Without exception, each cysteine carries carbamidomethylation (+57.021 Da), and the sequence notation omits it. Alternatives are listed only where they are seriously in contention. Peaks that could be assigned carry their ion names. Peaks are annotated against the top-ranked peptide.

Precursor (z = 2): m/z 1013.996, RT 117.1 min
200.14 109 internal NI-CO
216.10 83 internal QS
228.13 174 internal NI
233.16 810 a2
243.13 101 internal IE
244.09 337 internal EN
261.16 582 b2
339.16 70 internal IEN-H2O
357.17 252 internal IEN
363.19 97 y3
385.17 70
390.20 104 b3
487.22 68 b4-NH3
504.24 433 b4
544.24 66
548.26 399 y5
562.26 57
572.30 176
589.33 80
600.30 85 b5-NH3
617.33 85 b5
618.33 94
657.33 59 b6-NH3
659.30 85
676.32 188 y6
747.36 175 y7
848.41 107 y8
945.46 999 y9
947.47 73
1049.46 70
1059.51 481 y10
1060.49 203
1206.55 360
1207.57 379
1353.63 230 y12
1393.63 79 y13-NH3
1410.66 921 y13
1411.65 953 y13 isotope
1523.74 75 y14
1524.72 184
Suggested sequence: FIENIGFFNPTAQGQSEK (very strong, 99%)
Modified residues: none; Elemental formula: C92H135N23O29; Share of listed intensity explained: 81%; Bonds covered: 12 of 17; Measured neutral mass: 2025.977 Da; Order taken from the database: F1-I2, G14-Q15, S16-K18

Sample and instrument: Proteolysis: trypsin. Run on Q Exactive.